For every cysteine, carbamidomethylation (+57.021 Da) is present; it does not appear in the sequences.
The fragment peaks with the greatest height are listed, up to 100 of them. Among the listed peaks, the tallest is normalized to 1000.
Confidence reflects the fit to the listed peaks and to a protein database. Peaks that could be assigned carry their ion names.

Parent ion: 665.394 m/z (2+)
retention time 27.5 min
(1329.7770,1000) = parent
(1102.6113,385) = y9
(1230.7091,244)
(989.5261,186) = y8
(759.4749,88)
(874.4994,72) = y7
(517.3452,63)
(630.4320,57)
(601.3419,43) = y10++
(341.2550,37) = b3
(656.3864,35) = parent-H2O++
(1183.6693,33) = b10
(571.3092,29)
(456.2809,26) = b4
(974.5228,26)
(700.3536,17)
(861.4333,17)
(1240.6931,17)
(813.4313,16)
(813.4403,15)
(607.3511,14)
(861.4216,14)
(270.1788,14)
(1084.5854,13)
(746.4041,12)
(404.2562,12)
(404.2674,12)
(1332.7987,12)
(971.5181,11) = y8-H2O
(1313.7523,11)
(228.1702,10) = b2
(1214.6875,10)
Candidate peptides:
1. KVLDERIITDK - 99%
Molecular formula: C58H104N16O19 | Calculated monoisotopic mass: 1328.7664 Da | Intensity explained: 72% | Bonds covered: 5 of 10 | Measured neutral mass: 1328.773 Da

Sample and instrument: The analysed material came from Chryseobacterium nematophagum. Proteins were subjected to digestion with trypsin. The spectra were recorded on timsTOF HT.